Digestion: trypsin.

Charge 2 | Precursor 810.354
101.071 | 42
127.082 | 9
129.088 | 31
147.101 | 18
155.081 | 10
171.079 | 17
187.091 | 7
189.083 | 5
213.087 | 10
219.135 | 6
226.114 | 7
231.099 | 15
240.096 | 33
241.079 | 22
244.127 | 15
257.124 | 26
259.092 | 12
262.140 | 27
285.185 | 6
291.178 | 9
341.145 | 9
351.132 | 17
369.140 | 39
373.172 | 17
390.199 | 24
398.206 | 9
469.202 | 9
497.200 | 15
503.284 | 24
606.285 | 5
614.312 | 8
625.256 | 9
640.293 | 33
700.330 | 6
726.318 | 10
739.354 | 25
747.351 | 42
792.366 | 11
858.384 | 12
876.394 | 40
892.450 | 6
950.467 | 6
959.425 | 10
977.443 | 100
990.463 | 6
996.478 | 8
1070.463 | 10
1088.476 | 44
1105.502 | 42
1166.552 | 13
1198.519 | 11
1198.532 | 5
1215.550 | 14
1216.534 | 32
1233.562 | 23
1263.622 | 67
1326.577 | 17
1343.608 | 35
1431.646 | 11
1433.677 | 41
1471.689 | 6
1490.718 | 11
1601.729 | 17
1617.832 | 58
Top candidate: EEQQQTEDELQDK
ID confidence: 99%
Could also be: none
Modified residues: none
Bond coverage: 9 of 12
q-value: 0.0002
Precursor neutral mass: 1618.693 Da
Order not fixed by the main ion series: D8-E9, D12-K13
Ion assignments:
101.071 | 42 = imm. Q
127.082 | 9 = ?
129.088 | 31 = ?
147.101 | 18 = ?
155.081 | 10 = ?
171.079 | 17 = ?
187.091 | 7 = ?
189.083 | 5 = ?
213.087 | 10 = ?
219.135 | 6 = ?
226.114 | 7 = ?
231.099 | 15 = a2
240.096 | 33 = ?
241.079 | 22 = b2-H2O
244.127 | 15 = y2-H2O
257.124 | 26 = int. QQ
259.092 | 12 = b2
262.140 | 27 = y2
285.185 | 6 = ?
291.178 | 9 = ?
341.145 | 9 = ?
351.132 | 17 = ?
369.140 | 39 = b3-H2O
373.172 | 17 = y3-NH3
390.199 | 24 = y3
398.206 | 9 = ?
469.202 | 9 = ?
497.200 | 15 = b4-H2O
503.284 | 24 = y4
606.285 | 5 = ?
614.312 | 8 = y5-H2O
625.256 | 9 = b5-H2O
640.293 | 33 = ?
700.330 | 6 = ?
726.318 | 10 = ?
739.354 | 25 = ?
747.351 | 42 = y6
792.366 | 11 = ?
858.384 | 12 = y7-H2O
876.394 | 40 = y7
892.450 | 6 = ?
950.467 | 6 = ?
959.425 | 10 = y8-H2O
977.443 | 100 = y8
990.463 | 6 = ?
996.478 | 8 = ?
1070.463 | 10 = ?
1088.476 | 44 = y9-NH3
1105.502 | 42 = y9
1166.552 | 13 = ?
1198.519 | 11 = ?
1198.532 | 5 = ?
1215.550 | 14 = y10-H2O
1216.534 | 32 = y10-NH3
1233.562 | 23 = y10
1263.622 | 67 = ?
1326.577 | 17 = ?
1343.608 | 35 = y11-H2O
1431.646 | 11 = ?
1433.677 | 41 = ?
1471.689 | 6 = ?
1490.718 | 11 = ?
1601.729 | 17 = ?
1617.832 | 58 = ?